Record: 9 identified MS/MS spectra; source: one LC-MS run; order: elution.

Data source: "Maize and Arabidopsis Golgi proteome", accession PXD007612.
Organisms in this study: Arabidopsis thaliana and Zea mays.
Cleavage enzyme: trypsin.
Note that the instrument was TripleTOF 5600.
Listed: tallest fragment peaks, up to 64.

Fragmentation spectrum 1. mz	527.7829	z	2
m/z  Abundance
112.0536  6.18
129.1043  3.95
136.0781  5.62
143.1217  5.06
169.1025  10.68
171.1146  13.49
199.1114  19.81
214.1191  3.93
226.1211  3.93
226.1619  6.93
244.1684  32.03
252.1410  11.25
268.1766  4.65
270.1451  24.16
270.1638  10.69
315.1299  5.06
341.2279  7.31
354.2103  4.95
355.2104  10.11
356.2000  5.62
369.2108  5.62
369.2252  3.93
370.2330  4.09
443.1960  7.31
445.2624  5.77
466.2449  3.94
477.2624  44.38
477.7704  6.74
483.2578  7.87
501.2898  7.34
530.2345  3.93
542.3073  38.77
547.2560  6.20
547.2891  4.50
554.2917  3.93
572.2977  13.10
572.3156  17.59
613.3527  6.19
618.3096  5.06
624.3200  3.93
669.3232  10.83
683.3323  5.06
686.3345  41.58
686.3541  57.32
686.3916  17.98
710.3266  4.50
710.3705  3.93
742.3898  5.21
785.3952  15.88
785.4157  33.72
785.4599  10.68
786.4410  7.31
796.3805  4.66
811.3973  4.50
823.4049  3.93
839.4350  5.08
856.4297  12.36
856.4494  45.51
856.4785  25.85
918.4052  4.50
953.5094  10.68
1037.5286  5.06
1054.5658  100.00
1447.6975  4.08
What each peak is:
ion	m/z
y2 +PK	244.17
y5 +AEQ	572.30
y6 +N	686.35
y7 +V	785.42
y8 +A	856.45
y9 +P	953.51
y9^2+	477.26
b2 +TP	199.11
b3 +A	270.15
b4 +V	369.21
b5 +N	483.26
b6 +A	554.29
b7 +E	683.33
b8 +Q	811.40
y1-H2O	129.10
y3-H2O	354.21
y3-NH3	355.21
y6-NH3	669.32
y8-NH3	839.44
b3-H2O	252.14
b5-NH3	466.24
a2	171.11
precursor	1054.57
int(VN)	214.12
int(QP)	226.12
int(NAE)	315.13
int(NAEQ)	443.20
y9^2+ isotope	477.77
Candidates, best first:
1) TPAVNAEQPK [secure, 99%]
Mods: none
Chemical formula: C45H75N13O16
Cleavages seen: 8 of 9

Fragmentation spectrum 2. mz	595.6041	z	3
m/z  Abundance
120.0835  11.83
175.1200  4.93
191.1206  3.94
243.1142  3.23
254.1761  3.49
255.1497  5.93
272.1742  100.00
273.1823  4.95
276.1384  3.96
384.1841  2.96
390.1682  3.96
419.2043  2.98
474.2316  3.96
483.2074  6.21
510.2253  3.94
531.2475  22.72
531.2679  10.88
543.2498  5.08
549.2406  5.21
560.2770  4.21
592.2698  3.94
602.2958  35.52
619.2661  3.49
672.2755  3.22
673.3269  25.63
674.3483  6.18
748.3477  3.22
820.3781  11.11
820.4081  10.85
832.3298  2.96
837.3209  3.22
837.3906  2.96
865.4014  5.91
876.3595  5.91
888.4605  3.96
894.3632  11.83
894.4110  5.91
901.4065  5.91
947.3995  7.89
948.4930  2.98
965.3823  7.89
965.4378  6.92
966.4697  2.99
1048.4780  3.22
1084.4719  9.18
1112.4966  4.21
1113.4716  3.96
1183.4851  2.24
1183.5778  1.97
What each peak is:
ion	m/z
y1 +R	175.12
y2 +P	272.17
y4 +SD	474.23
y5 +G	531.25
y6 +A	602.30
y7 +A	673.33
y8 +F	820.41
b2 +M[Oxidation]K	276.14
b5 +DGT	549.24
b9	837.32
b10 +G	894.36
b11 +A	965.38
b11^2+	483.21
b12 +F	1112.50
b13 +A	1183.49
b13^2+	592.27
y2-NH3	255.15
b4-CH4SO	384.18
b10-H2O	876.36
b11-CH4SO	901.41
b11-H2O	947.40
b12-CH4SO	1048.48
b14-NH3^2+	619.27
a12	1084.47
int(GGGA)	243.11
immonium F	120.08
y2 isotope	273.18
Candidates, best first:
1) M[Oxidation]KDGTSSGGGAFAAGSDPR [secure, 99%]
Mods: oxidation on M1
Chemical formula: C71H113N23O29S
Cleavages seen: 11 of 18

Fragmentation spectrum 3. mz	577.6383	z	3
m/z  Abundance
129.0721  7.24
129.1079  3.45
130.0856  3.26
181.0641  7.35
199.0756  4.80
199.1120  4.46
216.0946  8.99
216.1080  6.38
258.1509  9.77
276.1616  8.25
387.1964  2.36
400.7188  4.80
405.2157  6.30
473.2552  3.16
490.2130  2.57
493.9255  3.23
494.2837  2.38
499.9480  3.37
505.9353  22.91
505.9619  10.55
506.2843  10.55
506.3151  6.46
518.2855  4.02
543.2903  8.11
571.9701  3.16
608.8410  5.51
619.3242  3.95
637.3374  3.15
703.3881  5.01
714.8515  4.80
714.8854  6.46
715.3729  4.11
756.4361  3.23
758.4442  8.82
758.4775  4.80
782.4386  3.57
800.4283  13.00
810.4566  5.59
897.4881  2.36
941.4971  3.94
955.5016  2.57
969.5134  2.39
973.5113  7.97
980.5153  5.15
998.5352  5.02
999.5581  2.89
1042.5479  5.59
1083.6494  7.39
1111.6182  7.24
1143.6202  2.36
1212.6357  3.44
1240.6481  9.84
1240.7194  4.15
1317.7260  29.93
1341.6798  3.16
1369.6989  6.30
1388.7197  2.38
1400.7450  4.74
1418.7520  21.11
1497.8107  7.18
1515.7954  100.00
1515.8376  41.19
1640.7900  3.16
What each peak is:
ion	m/z
y2 +EK	276.16
y4 +IE	518.29
y5 +T	619.32
y9	973.51
y11^2+ +SR	608.84
y12 +T	1317.73
y13 +T	1418.75
y14 +P	1515.80
y14^3+	505.94
b2 +TN	216.09
y1-NH3	130.09
y2-H2O	258.15
y3-H2O	387.20
y9-H2O	955.50
y10-H2O	1111.62
y13-H2O	1400.75
y14-H2O	1497.81
b2-NH3	199.08
precursor-NH3^3+	571.97
int(PT)	199.11
int(PTTSR)	543.29
Candidates, best first:
1) TNPTTSRPGISTIEEK [secure, 99%]
Mods: none
Chemical formula: C72H123N21O28
Cleavages seen: 8 of 15

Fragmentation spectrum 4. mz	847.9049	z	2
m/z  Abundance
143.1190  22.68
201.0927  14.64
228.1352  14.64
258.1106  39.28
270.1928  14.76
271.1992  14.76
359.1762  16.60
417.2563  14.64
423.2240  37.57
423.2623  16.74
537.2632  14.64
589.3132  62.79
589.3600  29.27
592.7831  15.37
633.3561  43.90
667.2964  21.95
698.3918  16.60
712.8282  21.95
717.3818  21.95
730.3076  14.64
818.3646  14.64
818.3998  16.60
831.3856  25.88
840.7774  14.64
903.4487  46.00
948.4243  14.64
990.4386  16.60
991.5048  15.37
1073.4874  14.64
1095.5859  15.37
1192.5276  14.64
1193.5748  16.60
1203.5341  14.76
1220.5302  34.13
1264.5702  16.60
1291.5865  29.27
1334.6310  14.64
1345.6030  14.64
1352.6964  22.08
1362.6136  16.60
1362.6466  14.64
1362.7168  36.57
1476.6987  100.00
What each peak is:
ion	m/z
b2 +RI	270.19
b3 +F	417.26
b5 +GD	589.31
b6 +Q	717.38
b8 +EG	903.45
b9 +S	990.44
b11 +TE	1220.53
b12 +A	1291.59
b13 +A	1362.61
b15 +GG	1476.70
y10-H2O	831.39
b10-H2O	1073.49
b10-H2O^2+	537.26
b11-NH3	1203.53
b13-NH3	1345.60
b15-NH3^2+	730.31
a13	1334.63
int(GGL)	228.14
int(QE)	258.11
Candidates, best first:
1) RIFGDQEGSTEAAGGLS [secure, 99%]
Mods: none
Chemical formula: C70H111N21O28
Cleavages seen: 10 of 16
Protein's organism: Zea mays

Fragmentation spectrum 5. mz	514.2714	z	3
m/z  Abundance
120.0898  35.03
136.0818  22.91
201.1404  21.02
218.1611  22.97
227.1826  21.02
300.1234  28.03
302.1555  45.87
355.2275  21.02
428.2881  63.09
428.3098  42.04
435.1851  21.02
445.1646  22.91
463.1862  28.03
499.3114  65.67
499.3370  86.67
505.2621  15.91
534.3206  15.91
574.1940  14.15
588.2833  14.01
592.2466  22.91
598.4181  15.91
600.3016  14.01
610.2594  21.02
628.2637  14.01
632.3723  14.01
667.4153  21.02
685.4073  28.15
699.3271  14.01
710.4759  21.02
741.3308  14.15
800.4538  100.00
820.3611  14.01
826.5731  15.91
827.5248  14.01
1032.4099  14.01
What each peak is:
ion	m/z
y4	428.29
y5 +A	499.31
y7 +SV	685.41
y8 +D	800.45
b5	628.26
b6 +L	741.33
y7-H2O	667.42
b3-H2O	300.12
b4-H2O	463.19
b5-H2O	610.26
Candidates, best first:
1) ESTYFLDSVAPIAK [probable, 90%]
Mods: none
Chemical formula: C71H109N15O23
Cleavages seen: 5 of 13

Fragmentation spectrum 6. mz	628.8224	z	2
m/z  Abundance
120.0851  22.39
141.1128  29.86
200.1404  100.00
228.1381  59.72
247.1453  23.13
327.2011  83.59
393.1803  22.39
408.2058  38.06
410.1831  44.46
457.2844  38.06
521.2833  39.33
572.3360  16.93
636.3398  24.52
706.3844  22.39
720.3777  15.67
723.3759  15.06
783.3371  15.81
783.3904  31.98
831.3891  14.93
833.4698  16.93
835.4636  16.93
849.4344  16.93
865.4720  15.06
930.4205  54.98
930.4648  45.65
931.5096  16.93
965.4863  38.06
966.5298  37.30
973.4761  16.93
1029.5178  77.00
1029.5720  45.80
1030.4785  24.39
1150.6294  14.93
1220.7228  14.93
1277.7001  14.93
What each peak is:
ion	m/z
y3 +NM[Oxidation]K	408.21
y4 +I	521.28
y6 +FD	783.39
y7 +F	930.42
y8 +V	1029.52
b2 +NI	228.14
b3 +V	327.20
b7	849.43
y4-CH4SO	457.28
a2	200.14
int(VF)	247.15
int(FFD)	410.18
immonium F	120.09
Candidates, best first:
1) NIVFFDINM[Oxidation]K [secure, 99%]
Mods: oxidation on M9
Chemical formula: C58H89N13O16S
Cleavages seen: 5 of 9

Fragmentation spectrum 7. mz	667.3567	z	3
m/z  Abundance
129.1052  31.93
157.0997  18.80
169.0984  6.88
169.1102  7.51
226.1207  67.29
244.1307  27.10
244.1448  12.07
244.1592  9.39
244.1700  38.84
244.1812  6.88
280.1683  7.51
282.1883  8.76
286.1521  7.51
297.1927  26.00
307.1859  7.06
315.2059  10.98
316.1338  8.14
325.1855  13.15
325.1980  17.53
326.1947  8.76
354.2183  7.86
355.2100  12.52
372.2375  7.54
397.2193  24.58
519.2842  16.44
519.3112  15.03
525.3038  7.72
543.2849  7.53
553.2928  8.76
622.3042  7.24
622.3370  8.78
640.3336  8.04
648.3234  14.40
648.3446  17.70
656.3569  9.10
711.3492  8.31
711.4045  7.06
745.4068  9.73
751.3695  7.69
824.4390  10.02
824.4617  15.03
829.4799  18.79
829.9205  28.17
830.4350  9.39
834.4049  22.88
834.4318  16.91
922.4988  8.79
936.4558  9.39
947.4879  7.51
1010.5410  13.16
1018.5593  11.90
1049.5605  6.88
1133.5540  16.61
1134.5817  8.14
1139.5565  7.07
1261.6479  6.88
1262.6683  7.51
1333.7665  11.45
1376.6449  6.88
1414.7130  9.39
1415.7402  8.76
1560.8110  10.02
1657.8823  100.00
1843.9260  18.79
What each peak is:
ion	m/z
y2 +PK	244.17
y3 +Q	372.24
y4 +F	519.28
y5 +E	648.34
y6 +W	834.40
y7 +L	947.49
y8 +A	1018.56
y9 +D	1133.55
y10 +K	1261.65
y11 +D	1376.64
y12^2+ +L	745.41
y13 +A	1560.81
y14 +P	1657.88
y16 +SV	1843.93
y16^2+	922.50
b2 +GV	157.10
b3 +S	244.13
y3-H2O	354.22
y3-NH3	355.21
y10-H2O^2+	622.34
b3-H2O	226.12
b4-H2O	325.19
a2	129.11
int(PA)	169.10
int(PAL)	282.19
int(WE)	316.13
int(PALDK)	525.30
int(PALDKD)	640.33
y10 isotope	1262.67
Candidates, best first:
1) GVSVPALDKDALWEFQPK [secure, 99%]
Mods: none
Chemical formula: C93H142N22O27
Cleavages seen: 15 of 17

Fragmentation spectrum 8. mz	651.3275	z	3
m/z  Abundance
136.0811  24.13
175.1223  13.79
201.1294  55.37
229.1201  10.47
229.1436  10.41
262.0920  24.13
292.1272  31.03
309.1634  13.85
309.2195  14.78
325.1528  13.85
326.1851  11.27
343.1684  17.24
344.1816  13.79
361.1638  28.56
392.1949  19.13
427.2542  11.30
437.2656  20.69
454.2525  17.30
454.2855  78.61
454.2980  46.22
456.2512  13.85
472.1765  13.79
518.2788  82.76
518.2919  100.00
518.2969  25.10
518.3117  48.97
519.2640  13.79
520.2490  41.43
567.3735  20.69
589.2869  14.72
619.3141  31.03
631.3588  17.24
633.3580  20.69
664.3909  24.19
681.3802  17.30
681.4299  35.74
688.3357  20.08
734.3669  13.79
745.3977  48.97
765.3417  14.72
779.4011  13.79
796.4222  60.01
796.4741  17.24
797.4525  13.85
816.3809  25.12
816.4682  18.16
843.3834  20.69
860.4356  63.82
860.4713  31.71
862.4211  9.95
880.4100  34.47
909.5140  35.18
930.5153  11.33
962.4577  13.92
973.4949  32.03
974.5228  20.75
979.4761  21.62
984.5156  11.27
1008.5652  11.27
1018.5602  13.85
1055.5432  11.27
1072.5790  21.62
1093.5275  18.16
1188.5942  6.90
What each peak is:
ion	m/z
y1 +R	175.12
y4 +PVM[Oxidation]	518.28
y5 +L	631.36
y6 +N	745.40
y7 +D	860.44
y8 +L	973.49
y9 +V	1072.58
y14^2+	862.42
b2 +DL	229.12
b3 +Y	392.19
b4 +Q	520.25
b5 +V	619.31
b7 +NM[Oxidation]	880.41
b8 +V	979.48
y4-CH4SO	454.29
y5-CH4SO	567.37
y7-NH3	843.38
y8-CH4SO	909.51
y9-NH3	1055.54
b8-NH3	962.46
a2	201.13
int(LDN)	343.17
int(LDNL)	456.25
Candidates, best first:
1) DLYQVNM[Oxidation]VLDNLPVM[Oxidation]R [secure, 99%]
Mods: oxidation on M7 and oxidation on M15
Chemical formula: C84H138N22O27S2
Cleavages seen: 11 of 15

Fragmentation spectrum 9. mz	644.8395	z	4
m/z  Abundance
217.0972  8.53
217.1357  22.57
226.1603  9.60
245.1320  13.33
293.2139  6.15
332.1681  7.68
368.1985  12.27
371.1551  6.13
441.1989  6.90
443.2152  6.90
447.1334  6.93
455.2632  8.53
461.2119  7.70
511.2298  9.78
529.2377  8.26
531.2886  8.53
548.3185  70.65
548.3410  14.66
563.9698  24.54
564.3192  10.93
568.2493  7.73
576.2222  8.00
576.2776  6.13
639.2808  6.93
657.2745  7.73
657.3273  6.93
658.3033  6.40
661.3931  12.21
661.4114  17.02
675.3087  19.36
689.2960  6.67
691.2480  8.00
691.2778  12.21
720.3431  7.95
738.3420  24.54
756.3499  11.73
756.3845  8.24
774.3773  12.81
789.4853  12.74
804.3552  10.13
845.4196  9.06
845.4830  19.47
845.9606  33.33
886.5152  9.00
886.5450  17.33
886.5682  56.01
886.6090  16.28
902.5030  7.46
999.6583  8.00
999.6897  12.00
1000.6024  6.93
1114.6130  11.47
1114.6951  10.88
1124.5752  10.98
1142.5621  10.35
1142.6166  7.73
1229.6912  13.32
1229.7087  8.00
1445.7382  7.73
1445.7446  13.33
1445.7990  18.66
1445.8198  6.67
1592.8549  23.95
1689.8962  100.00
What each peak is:
ion	m/z
y4	548.32
y5 +I	661.41
y6 +K	789.49
y7 +P	886.55
y8 +L	999.66
y9 +D	1114.70
y10 +D	1229.69
y12 +SE	1445.74
y13 +F	1592.85
y14 +P	1689.90
y14^2+	845.42
y14^3+	563.97
b8	675.31
b9 +V	774.38
y4-NH3	531.29
b4-H2O	371.16
b6-H2O	529.24
b8-H2O	657.27
b9-H2O	756.35
int(PF-CO)	217.14
int(PK)	226.16
int(PF)	245.13
int(PFS)	332.17
int(DDLP)	441.20
int(SEDD)	447.13
int(PFSE)	461.21
Candidates, best first:
1) ATTDASAGVLPFSEDDLPKIPYLR [secure, 99%]
Mods: none
Chemical formula: C116H182N28O38
Cleavages seen: 12 of 23